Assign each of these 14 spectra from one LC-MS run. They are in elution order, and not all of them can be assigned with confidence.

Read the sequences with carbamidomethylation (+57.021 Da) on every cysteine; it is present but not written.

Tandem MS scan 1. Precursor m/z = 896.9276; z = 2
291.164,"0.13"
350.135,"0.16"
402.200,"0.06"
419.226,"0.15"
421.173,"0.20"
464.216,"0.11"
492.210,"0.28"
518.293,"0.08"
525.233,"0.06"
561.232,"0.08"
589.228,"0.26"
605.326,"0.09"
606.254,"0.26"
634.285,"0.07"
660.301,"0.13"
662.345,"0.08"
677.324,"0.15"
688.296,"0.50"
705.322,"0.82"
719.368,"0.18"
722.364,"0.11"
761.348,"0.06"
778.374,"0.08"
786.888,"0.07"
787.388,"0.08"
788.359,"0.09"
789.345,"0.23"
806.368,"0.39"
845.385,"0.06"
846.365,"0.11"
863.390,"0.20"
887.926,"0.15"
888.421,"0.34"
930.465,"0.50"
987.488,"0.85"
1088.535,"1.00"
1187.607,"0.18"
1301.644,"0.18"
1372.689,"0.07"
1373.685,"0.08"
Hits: {"GYEAANVTGPNGGSVQGSK": "99%"}
Modifications: none; Error: +1.1 ppm; Bonds covered: 14 of 18; From protein: CSD domain-containing protein (BJG266_LOCUS43721, A0A819RU58); Residues: 107-125
Labelled peaks: y12 (1088.535); y11 (987.488); b7 (705.322); y10 (930.465); b7-17 (688.296); b8 (806.368); precursor-17(2+) (888.421); b5 (492.210); b6-17 (589.228); b6 (606.254); b8-17 (789.345); b9 (863.390); b4 (421.173); y8 (719.368); y13 (1187.607); y14 (1301.644); b3 (350.135); precursor-18(2+) (887.926); y4 (419.226); a7 (677.324); y3 (291.164); y16(2+) (722.364); a5 (464.216); b9-17 (846.365); y6 (605.326); b8-18 (788.359); y17-17(2+) (778.374); y17(2+) 13C (787.388); y15 13C (1373.685); y7 (662.345); y5 (518.293); y17(2+) (786.888); y15 (1372.689); y4-17 (402.200); b9-18 (845.385)

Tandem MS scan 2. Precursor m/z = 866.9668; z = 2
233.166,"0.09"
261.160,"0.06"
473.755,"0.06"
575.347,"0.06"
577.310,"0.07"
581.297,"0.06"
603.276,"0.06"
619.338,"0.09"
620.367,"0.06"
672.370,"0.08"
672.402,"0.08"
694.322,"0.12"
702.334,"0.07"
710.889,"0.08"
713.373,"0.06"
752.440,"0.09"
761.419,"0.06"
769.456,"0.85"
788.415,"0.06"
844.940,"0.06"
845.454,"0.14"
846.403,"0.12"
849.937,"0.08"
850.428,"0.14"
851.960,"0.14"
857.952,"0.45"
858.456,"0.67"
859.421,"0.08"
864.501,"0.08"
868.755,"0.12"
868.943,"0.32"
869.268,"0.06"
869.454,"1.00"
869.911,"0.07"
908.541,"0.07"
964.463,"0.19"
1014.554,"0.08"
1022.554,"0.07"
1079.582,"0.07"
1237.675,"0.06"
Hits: {"LFMSNTNRPPLSLSR": "90%"}
Modifications: none; Error: +5.8 ppm; Bonds covered: 5 of 14
Labelled peaks: y7 (769.456); precursor-18(2+) 13C (858.456); precursor-18(2+) (857.952); b8 (964.463); b6 (694.322); y11-17(2+) (619.338); a2 (233.166); y6 (672.402); b2 (261.160); y5 (575.347)

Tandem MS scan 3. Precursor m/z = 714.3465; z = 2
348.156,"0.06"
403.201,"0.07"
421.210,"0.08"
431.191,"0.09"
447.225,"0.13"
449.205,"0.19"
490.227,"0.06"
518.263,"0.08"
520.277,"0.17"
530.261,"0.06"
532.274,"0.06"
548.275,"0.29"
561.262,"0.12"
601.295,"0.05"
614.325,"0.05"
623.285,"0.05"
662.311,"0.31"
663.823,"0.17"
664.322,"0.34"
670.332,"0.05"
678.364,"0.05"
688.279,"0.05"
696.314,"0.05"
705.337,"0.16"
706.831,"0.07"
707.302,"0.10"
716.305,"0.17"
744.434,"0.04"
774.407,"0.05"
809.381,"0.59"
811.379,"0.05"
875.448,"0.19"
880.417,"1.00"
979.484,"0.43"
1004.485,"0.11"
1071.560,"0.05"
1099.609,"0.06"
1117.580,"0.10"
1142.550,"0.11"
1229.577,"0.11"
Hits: {"TPSYVAFTAEGER": "99%"}
Modifications: none; Error: +3.9 ppm; Bonds covered: 9 of 12
Labelled peaks: y8 (880.417); y7 (809.381); y9 (979.484); y6 (662.311); b5 (548.275); b4 (449.205); a5 (520.277); y12(2+) (663.823); precursor-18(2+) (705.337); PSYV internal (447.225); y5 (561.262); y11 (1229.577); y10 (1142.550); b4-18 (431.191); a4 (421.210); PSYVA internal (518.263); b5-18 (530.261); y4 (490.227); PSY internal (348.156); b6-18 (601.295)

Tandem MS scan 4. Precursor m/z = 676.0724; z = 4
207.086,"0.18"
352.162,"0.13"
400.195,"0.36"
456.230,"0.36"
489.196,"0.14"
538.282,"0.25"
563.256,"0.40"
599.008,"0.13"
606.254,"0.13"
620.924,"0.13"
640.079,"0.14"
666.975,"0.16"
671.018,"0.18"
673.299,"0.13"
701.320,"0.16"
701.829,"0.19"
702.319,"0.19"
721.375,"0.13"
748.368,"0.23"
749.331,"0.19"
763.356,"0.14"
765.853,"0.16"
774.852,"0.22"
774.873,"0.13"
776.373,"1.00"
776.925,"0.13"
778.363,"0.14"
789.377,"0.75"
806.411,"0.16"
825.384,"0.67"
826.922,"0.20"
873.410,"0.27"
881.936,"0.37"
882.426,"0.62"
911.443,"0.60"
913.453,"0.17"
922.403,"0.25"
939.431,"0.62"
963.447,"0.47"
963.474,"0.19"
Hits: {"RNEYNVYITFHSHEPEFDYLK": "90%"}
Modifications: none; Error: -0.1 ppm; Bonds covered: 9 of 20
Labelled peaks: b6 (776.373); y13(2+) (825.384); b7 (939.431); y7 (911.443); y15(2+) (963.447); b4 (563.256); y14(2+) (881.936); y7(2+) (456.230); b3 (400.195); y14-17(2+) (873.410); b7-17 (922.403); y4 (538.282); a6 (748.368); y12(2+) (774.852); y12-18(2+) (765.853); y11(2+) (701.320); PEFD internal (489.196)

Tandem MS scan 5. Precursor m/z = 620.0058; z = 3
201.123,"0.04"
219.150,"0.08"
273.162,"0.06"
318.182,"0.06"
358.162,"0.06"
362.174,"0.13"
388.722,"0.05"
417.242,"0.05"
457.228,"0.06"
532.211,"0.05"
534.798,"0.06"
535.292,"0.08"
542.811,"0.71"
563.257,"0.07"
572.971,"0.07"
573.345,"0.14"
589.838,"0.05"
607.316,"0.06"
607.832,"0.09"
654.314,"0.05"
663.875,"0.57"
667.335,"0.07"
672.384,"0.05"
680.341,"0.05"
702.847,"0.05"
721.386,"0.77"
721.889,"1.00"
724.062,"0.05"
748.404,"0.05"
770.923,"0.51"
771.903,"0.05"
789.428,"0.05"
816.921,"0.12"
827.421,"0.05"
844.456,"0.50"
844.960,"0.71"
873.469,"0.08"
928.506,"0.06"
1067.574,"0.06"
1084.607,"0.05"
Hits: {"AVFVDLEPSVIDEIRR": "90%"}
Modifications: none; Error: -2.2 ppm; Bonds covered: 6 of 15
Labelled peaks: y12(2+) 13C (721.889); y12(2+) (721.386); y14(2+) 13C (844.960); y9(2+) (542.811); y11(2+) (663.875); y13(2+) (770.923); y14(2+) (844.456); y4 (573.345); FVD internal (362.174); b3 (318.182); y9-17 (1067.574); DLE internal (358.162); VDLE internal (457.228); y9 (1084.607)

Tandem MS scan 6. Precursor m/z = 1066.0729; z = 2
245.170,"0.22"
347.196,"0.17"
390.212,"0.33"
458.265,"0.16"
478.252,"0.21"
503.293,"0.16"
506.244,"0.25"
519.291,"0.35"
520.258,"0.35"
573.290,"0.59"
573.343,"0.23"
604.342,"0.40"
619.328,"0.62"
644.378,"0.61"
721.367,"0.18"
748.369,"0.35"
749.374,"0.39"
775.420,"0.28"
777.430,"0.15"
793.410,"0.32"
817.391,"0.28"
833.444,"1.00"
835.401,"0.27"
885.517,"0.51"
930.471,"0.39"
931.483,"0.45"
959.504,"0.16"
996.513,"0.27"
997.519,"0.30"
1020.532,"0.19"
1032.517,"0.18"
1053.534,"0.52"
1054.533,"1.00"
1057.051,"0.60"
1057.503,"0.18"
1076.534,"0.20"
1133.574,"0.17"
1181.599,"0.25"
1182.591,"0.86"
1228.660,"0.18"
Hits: {"LTKDDPLTNLNLAFDIAEK": "90%"}
Modifications: none; Error: +4.9 ppm; Bonds covered: 5 of 18
Labelled peaks: precursor-18(2+) (1057.051); b5 (573.290); y7 (793.410); y9 (1020.532); y3 (347.196); b4 (458.265)
Further peaks fit a co-eluting peptide: AAFLGLAMEQTNPALTLSQR/2 at m/z 1066.56, with y3 (390.212); y4 (503.293); b6 (573.343); y5 (604.342); b7 (644.378); b8 (775.420); y8 (885.517); b10 (1032.517); b11 (1133.574); y11 (1228.660)

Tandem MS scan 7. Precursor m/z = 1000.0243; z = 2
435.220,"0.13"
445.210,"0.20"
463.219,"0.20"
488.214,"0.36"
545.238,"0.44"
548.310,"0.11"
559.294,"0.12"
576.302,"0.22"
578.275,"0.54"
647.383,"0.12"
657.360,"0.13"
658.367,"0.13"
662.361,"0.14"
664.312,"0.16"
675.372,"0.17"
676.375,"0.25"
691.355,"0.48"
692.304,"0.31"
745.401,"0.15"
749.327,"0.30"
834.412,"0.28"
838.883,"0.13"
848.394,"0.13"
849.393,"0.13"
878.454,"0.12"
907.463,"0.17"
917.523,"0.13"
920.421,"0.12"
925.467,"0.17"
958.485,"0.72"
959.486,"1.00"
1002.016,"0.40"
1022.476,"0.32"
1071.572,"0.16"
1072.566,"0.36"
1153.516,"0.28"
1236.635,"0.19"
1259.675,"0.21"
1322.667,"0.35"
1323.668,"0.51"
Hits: {"IDGVDQLNNILIIGMTNR": "60%"}
Labelled peaks: y5 (578.275); y6 (691.355); y8 (917.523)

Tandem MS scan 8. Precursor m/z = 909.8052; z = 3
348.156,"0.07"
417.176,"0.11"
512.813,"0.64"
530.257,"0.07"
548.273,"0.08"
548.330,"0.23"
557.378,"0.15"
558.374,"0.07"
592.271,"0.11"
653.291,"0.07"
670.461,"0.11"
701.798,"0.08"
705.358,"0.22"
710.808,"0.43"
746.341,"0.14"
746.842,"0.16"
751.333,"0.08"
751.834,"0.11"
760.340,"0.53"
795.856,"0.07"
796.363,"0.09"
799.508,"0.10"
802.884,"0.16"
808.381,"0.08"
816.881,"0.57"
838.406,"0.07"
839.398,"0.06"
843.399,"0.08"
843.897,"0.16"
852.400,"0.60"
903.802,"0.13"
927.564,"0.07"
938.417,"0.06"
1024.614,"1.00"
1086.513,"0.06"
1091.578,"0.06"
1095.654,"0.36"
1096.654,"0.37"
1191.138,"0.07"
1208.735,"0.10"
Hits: {"EAFSLFDKDHDDIIAPQELGVVLR": "60%"}
Labelled peaks: b12(2+) (710.808); precursor-18(3+) (903.802); b4-18 (417.176); b12-18(2+) (701.798); b5 (548.273); b5-18 (530.257); b3 (348.156); b11(2+) (653.291)

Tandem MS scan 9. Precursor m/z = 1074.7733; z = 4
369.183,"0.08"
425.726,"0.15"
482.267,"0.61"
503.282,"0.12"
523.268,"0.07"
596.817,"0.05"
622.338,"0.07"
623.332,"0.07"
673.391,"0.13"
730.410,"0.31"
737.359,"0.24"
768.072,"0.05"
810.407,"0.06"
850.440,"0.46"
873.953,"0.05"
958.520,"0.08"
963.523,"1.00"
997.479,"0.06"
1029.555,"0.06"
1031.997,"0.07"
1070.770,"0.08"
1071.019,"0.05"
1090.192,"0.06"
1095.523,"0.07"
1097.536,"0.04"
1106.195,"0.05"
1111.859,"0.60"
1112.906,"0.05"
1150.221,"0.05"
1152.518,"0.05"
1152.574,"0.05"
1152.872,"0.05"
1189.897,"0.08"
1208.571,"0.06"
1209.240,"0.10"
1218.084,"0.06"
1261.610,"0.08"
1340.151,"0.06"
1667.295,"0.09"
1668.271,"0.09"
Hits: {"HSNALVDILPPESDSSISMLQADEKPDVDYADIGGLDLQK": "90%"}
Modifications: none; Error: -3.5 ppm; Bonds covered: 14 of 39
Labelled peaks: b9 (963.523); b9(2+) (482.267); y31(3+) (1111.859); b8 (850.440); y7 (730.410); b7 (737.359); b8(2+) (425.726); y6 (673.391); y4 (503.282); y31(2+) (1667.295); y9 (958.520); b7(2+) (369.183); b6 (622.338); b5 (523.268); y20(2+) (1095.523); b19(2+) (997.479); y10 (1029.555); b34(3+) (1208.571); y11(2+) (596.817); y16(2+) (873.953)

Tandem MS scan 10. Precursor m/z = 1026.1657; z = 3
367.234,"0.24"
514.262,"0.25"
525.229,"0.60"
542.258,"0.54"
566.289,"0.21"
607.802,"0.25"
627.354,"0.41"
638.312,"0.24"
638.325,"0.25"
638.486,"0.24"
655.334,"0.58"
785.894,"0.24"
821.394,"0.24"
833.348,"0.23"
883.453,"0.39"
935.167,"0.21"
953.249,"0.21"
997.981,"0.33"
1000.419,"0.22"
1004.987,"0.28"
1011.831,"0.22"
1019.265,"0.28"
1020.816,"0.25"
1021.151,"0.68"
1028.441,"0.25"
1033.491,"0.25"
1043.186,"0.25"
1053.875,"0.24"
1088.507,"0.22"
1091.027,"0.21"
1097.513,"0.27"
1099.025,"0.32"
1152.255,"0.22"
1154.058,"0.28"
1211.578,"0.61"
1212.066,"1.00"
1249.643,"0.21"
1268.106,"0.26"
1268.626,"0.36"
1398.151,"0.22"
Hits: {"AENNLIDLEAPITVCGDIHGQFYDLMK": "60%"}
Labelled peaks: y21(2+) (1211.578); b5-17 (525.229); b6 (655.334); b5 (542.258); b8 (883.453); y20(2+) (1154.058); y19(2+) (1097.513); y22(2+) (1268.106); a5 (514.262); b6-17 (638.312); y19-18(2+) (1088.507)

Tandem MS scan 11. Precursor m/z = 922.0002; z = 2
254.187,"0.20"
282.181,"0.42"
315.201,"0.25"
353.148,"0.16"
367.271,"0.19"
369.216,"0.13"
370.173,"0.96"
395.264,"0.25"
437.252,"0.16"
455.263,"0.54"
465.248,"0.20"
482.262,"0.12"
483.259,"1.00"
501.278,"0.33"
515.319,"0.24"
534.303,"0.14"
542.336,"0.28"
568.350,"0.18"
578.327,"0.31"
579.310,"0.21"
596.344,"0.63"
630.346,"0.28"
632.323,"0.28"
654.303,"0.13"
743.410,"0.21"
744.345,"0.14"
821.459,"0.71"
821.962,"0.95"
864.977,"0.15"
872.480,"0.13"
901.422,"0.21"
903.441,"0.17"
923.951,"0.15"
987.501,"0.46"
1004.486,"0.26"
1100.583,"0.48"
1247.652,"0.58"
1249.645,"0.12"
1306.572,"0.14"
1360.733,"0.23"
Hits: {"NSPAIIFIDELDSIAPK": "99%"}
Modifications: none; Error: +4.5 ppm; Bonds covered: 11 of 16
Labelled peaks: b5 (483.259); b4 (370.173); y15(2+) 13C (821.962); y15(2+) (821.459); b6 (596.344); y11 (1247.652); a5 (455.263); y9 (987.501); PAI internal (282.181); b6-18 (578.327); PAIIF internal (542.336); y6 (630.346); y3 (315.201); PAII internal (395.264); y5 (515.319); y12 (1360.733); b6-17 (579.310); b7 (743.410); b5-18 (465.248); a6 (568.350); b4-17 (353.148); y16(2+) (864.977); y8 (872.480); SPAI internal (369.216)

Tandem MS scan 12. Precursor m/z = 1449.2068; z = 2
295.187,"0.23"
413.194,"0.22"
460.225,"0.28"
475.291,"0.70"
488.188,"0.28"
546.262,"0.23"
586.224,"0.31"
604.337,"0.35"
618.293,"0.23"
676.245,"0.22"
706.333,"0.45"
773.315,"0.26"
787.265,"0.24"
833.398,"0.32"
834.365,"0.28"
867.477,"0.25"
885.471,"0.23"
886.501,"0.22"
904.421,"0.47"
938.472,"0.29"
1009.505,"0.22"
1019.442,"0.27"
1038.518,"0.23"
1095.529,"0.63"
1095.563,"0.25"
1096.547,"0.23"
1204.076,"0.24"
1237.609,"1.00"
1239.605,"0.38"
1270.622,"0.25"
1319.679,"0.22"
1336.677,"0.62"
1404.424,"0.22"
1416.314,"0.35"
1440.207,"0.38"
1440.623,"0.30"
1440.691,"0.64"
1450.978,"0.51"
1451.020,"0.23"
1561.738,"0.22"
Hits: {"NMITGTSQADCAVLVVAAGTGEFEAGISK": "90%"}
Modifications: only the fixed ones; Error: +1.5 ppm; Bonds covered: 11 of 28
Labelled peaks: y13 (1237.609); y5 (475.291); precursor-17(2+) (1440.691); y11 (1095.529); y14 (1336.677); b9 (904.421); precursor-18(2+) (1440.207); y6 (604.337); b8 (833.398); b4 (460.225); b10 (1019.442); b6 (618.293); y10 (1038.518); b15 (1561.738)

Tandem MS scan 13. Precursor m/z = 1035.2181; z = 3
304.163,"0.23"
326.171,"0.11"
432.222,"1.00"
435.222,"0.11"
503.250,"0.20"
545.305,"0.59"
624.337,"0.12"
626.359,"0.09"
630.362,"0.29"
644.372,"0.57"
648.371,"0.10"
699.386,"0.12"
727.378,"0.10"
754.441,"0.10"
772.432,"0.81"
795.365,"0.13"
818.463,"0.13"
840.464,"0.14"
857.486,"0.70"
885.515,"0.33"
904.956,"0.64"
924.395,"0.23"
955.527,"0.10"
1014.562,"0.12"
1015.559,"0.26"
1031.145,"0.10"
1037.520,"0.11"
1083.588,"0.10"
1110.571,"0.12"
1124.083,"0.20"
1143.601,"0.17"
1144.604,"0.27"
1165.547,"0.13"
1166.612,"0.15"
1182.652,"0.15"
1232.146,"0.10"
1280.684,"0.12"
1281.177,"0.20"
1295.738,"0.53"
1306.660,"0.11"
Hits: {"IGQAFINLPEVIPVEYYEELQILQER": "90%"}
Modifications: none; Error: +1.5 ppm; Bonds covered: 8 of 25
Labelled peaks: y3 (432.222); b8 (857.486); y14(2+) (904.956); y4 (545.305); b12 (1295.738); b6 (630.362); y2 (304.163); y18(2+) (1124.083); b11 (1182.652); b8-17 (840.464); PEV internal (326.171); b7-17 (727.378); b10 (1083.588)

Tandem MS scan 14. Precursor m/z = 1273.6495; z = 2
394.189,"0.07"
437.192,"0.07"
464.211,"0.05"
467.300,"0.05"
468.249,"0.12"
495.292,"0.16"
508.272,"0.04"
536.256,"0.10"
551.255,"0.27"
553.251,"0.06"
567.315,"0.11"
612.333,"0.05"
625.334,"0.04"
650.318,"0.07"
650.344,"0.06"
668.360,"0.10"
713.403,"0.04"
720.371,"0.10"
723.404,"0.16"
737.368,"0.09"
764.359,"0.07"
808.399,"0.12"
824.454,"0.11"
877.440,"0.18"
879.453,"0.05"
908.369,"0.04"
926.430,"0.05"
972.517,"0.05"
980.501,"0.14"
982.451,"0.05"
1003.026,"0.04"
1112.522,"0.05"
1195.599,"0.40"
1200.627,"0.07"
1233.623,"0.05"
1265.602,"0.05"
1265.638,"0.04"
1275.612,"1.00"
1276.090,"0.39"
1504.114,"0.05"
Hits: {"GVPQIEVTFDIDANGILNVSAMDK": "90%"}
Modifications: none; Error: +4.3 ppm; Bonds covered: 9 of 23
Labelled peaks: y22(2+) (1195.599); y5 (551.255); y8 (877.440); b7 (723.404); b5 (495.292); PQIE internal (468.249); PQIEV internal (567.315); b8 (824.454); PQIEVT internal (668.360); y7 (764.359); y6 (650.318); y9-18 (972.517); a5 (467.300); y4 (464.211)

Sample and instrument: Taxonomy: Adineta vaga. Sample details: material: whole animal soluble protein extract. Digestion was done with trypsin. The measurements were made on timsTOF Pro.